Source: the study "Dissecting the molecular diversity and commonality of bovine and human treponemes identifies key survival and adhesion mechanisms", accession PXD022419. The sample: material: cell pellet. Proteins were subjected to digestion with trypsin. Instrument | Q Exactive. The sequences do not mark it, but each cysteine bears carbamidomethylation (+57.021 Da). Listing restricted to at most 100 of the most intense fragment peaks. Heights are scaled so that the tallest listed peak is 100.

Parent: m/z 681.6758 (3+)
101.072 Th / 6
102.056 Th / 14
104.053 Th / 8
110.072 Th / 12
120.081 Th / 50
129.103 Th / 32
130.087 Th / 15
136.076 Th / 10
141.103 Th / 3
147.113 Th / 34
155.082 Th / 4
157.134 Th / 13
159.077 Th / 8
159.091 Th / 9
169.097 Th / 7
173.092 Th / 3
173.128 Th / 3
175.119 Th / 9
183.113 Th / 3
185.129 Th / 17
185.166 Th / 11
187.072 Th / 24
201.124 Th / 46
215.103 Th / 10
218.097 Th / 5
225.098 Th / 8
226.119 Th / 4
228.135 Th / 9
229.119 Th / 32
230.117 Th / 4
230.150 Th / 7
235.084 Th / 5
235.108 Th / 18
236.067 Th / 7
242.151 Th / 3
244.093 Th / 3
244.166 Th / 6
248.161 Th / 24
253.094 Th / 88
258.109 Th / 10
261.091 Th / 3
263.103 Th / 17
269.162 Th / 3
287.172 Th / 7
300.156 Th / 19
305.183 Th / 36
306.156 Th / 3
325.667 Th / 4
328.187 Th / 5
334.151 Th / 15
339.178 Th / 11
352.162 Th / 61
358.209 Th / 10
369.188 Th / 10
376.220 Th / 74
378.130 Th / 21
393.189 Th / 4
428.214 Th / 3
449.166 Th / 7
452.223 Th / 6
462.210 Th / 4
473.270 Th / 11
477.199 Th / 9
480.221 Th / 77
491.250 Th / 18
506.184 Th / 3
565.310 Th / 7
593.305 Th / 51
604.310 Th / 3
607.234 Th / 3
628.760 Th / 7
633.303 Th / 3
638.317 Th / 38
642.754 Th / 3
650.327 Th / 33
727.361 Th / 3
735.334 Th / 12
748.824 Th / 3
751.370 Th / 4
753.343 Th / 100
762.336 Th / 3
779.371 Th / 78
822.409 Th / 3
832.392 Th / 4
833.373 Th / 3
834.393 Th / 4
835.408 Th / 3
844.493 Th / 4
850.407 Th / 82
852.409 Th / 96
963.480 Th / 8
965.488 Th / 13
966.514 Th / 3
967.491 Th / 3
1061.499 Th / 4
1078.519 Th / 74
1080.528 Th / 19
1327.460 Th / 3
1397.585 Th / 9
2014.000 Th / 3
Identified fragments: 101.072 Q immonium, 102.056 E immonium, 110.072 H immonium, 120.081 F immonium, 129.103 y1-H2O, 130.087 y1-NH3, 147.113 y1, 157.134 int AL-CO, 159.077 int GT, 185.129 int AL, 187.072 int GE, 201.124 int LD-CO, 215.103 int VD, 225.098 a2, 228.135 int VQ, 229.119 int LD, 230.150 y2-H2O, 235.084 b2-H2O, 235.108 int DF-CO, 242.151 int QL, 244.093 int DAG, 248.161 y2, 253.094 b2, 258.109 int GEA, 263.103 int DF, 287.172 y3-H2O, 300.156 int LGE, 305.183 y3, 325.667 b6^2+, 328.187 int DIV, 334.151 b3-H2O, 352.162 b3, 358.209 y4-H2O, 376.220 y4, 378.130 int DFD, 428.214 int QLGE, 449.166 int DFDA, 452.223 a4, 462.210 b4-H2O, 477.199 int VDFD, 480.221 b4, 491.250 y5, 565.310 a5, 593.305 b5, 633.303 b6-NH3, 638.317 y6, 650.327 b6, 735.334 y7-H2O, 751.370 a7, 753.343 y7, 762.336 b7-NH3, 779.371 b7, 822.409 a8, 832.392 b8-H2O, 833.373 b8-NH3, 834.393 b15^2+, 850.407 b8, 852.409 y8, 965.488 y9, 1061.499 b10-NH3, 1078.519 b10, 1080.528 y10
Proposed peptide: DHVQLGEALDIVDFDAGTK
Confidence in the match: 99%
Modified residues: none | Chemical formula: C89H139N23O32 | Calculated monoisotopic mass: 2041.9956 Da | Mass error: +4.9 ppm | Intensity explained: 88% | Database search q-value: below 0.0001 | From protein: Serine--tRNA ligase (serS, A0A0B7GRK3) | Observed mass: 2042.006 Da | Order not fixed by the main ion series: D1-H2